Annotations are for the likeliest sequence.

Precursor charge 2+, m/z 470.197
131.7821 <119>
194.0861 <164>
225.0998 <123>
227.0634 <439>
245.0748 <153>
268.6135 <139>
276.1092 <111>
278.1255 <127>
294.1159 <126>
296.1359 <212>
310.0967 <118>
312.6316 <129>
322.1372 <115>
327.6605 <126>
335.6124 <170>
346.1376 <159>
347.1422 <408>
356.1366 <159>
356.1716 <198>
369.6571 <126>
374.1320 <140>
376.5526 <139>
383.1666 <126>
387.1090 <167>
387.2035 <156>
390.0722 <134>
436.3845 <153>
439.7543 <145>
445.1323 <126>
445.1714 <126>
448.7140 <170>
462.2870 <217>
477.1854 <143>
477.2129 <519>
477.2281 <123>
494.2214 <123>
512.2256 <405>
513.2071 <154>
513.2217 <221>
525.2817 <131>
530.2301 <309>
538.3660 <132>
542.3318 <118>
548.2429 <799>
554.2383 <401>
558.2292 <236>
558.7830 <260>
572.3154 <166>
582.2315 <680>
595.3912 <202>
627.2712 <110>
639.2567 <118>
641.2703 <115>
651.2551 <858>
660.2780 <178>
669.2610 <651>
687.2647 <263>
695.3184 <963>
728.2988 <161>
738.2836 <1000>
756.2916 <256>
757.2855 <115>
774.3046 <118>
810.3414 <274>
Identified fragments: y4 (477.2129), y5 +A (548.2429), y6 +F (695.3184), y7 +D (810.3414), b2 +ED (245.0748), b6 (687.2647), b7 +S (774.3046), y3-H2O (322.1372), y5-H2O (530.2301), b2-H2O (227.0634), b3-H2O (374.1320), b4-H2O (445.1714), b5-H2O (582.2315), b6-H2O (669.2610), b7-H2O (756.2916), int. AHS-H2O (278.1255), int. AHS (296.1359), int. FAH (356.1716), int. AHSS (383.1666)
Plausible peptides: {"EDFAHSSF": 0.99}
Formula: C42H54N10O15; Theoretical neutral mass: 938.3770 Da; Explained intensity: 42%; Bond coverage: 6 of 7; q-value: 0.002; Source protein: Isocitrate dehydrogenase [NADP] cytoplasmic (Idh1, O88844); Location: 190-197

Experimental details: The specimen is from Mus musculus. Conditions of this sample: material: plasma; extract: endogenous peptide extract. Sample preparation did not include digestion with a protease. Instrument for these spectra: timsTOF HT.